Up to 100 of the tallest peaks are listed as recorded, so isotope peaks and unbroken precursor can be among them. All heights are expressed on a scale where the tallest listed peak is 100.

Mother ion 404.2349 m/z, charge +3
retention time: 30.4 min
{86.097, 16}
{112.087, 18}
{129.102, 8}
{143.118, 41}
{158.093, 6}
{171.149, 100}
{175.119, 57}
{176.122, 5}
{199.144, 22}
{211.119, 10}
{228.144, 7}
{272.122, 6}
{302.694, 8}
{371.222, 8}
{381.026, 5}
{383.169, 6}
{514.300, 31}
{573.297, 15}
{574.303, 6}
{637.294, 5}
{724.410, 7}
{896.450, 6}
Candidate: VVVGDARPIER
Assignment confidence: 90%
Modified residues: none; Calculated monoisotopic mass: 1209.6830 Da; Error: -0.1 ppm; Share of listed intensity explained: 73%; Residues the ladder does not order: V3-D5, A6-R7, P8-E10
Peak labels: 175.119 [y1], 514.300 [y4], 371.222 [y6++], 199.144 [b2], 158.093 [y1-NH3], 724.410 [y6-NH3], 896.450 [y8-NH3], 171.149 [a2], 228.144 [AR internal], 272.122 [VGD internal], 86.097 [imm. L/I], 112.087 [imm. R-NH3], 176.122 [y1 13C]

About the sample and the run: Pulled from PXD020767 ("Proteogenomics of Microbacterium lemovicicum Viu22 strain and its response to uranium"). The sample derives from Microbacterium sp. LEw-1055. Conditions of this sample: strain: Viu22. Enzyme: trypsin. Acquisition was done on Q Exactive HF.